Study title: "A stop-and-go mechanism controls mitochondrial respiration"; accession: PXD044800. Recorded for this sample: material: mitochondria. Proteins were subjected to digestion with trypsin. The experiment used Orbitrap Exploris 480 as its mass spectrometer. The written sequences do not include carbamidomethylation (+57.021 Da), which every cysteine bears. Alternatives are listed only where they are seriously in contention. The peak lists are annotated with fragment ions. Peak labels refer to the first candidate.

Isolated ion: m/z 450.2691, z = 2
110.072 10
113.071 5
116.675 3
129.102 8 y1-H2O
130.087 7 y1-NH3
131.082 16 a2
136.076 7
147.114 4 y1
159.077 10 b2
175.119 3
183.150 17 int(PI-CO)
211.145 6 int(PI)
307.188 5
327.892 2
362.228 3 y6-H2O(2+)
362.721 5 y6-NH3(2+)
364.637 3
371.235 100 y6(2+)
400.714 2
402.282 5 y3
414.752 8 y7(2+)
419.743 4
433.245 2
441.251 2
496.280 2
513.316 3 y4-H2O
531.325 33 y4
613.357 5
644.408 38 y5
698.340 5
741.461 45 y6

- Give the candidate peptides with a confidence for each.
  ASPIERVK (very strong)

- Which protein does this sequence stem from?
  ADP,ATP carrier protein 2 (PET9, P18239), residues 41 to 48; it is shared, with other genes numbering 1.

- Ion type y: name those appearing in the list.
  y1, y3, y4, y5, y6 and y7.

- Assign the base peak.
  m/z 371.235 corresponds to y6(2+), i.e. the last 6 residues (PIERVK), charge 2+.

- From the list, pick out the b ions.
  b2.